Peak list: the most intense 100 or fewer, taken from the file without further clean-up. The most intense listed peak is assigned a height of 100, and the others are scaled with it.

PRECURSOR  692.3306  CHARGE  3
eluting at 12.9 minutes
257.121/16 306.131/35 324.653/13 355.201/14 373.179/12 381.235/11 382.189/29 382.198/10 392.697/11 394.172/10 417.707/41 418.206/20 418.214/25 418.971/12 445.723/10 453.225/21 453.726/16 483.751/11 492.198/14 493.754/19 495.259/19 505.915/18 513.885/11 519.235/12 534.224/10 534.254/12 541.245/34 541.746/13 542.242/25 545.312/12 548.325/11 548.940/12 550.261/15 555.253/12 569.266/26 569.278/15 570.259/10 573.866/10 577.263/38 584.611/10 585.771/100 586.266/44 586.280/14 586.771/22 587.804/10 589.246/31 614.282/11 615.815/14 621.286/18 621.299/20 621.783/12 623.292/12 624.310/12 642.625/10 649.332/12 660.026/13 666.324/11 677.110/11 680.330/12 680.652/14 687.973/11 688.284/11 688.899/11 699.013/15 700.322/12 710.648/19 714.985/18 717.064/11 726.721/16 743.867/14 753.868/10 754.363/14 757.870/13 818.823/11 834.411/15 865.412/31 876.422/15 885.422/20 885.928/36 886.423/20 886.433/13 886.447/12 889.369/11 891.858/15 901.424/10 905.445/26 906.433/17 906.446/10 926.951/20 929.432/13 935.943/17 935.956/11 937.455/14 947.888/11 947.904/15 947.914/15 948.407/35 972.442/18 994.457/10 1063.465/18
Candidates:
1. QQPGASPPAAPGPKDSPGETDA | 90%
Formula: C87H135N25O34; Monoisotopic mass: 2073.9603 Da; Mass error: +4.6 ppm; Cleavages seen: 9 of 21; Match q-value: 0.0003; Protein match: Glutaminase kidney isoform, mitochondrial (Gls, D3Z7P3); Position in protein: 98-119; Observed mass: 2073.970 Da
Marked peaks: 257.12 b(2)+, 306.13 y(3)+, 394.17 b(4)-NH3+, 492.20 y(5)+, 495.26 int(PGPKD), 569.27 b(6)+, 577.26 y(12)-NH3++, 585.77 y(12)++, 589.25 y(6)+, 621.29 y(13)++, 621.78 y(13)++ isotope, 666.32 b(7)+, 743.87 b(16)++, 753.87 y(16)++, 754.36 y(16)++ isotope, 834.41 b(9)+, 876.42 b(19)-H2O++, 885.42 b(19)++, 885.93 b(19)++ isotope, 886.42 b(19)++ 2nd isotope, 886.43 b(19)++ 2nd isotope, 901.42 y(20)-NH3++, 905.45 b(10)+, 906.45 b(10)+ isotope, 926.95 b(20)-H2O++, 935.96 b(20)++

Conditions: Organism of origin: Mus musculus. Experimental condition: material: hippocampus; extract: endogenous peptide extract. Protease digestion: not performed. Instrument: timsTOF HT.